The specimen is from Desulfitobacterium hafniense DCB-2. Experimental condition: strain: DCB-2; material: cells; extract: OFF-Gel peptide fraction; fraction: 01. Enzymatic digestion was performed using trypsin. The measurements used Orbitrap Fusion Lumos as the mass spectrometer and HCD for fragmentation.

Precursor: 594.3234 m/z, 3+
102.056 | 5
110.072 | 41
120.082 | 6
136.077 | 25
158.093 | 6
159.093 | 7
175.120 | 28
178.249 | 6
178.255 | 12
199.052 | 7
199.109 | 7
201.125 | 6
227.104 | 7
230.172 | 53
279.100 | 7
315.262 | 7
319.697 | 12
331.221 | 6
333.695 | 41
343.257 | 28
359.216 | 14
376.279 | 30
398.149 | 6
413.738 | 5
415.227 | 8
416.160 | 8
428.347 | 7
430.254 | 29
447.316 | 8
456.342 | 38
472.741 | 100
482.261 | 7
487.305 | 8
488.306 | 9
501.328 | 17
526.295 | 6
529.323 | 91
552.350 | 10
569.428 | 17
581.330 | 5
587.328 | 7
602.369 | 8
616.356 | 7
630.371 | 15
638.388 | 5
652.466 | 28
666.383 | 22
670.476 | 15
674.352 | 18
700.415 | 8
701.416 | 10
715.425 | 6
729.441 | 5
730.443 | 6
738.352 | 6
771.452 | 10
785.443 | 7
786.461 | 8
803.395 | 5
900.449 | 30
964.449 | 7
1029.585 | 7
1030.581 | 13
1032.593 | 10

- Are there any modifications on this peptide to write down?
  Yes, the peptide bears a TMT 6/10/11-plex tag on the N-terminus, oxidation on M5 and oxidation on M9.

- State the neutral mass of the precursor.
  Taking the proton mass 1.00728 off the m/z and then multiplying by 3 gives 1779.948 Da.

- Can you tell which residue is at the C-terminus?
  It is arginine (R).

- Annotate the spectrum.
  102.056: immonium E; 158.093: y1-NH3+; 175.120: y1+; 230.172: intact tag; 315.262: a1+; 343.257: b1+; 428.347: a2+; 456.342: b2+; 569.428: b3+; 652.466: b4-H2O+; 670.476: b4+; 674.352: y6-CH4SO+; 738.352: y6+; 803.395: y7-CH4SO+; 900.449: y8-CH4SO+; 964.449: y8+

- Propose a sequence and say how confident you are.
  [+229.1629]-LILTM[+15.9949]PETM[+15.9949]SVER
Match confidence: 0.99
Lower-ranked matches: nothing close

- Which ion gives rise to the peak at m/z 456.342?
  m/z 456.342 is identified as b2+, representing the first 2 residues (LI), charge 1+.

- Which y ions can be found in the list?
  y1, y6 and y8.

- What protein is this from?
  cysteine synthase (Dhaf_1149, B8G0Z3), residues 93 to 105.

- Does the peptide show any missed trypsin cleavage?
  No site was missed.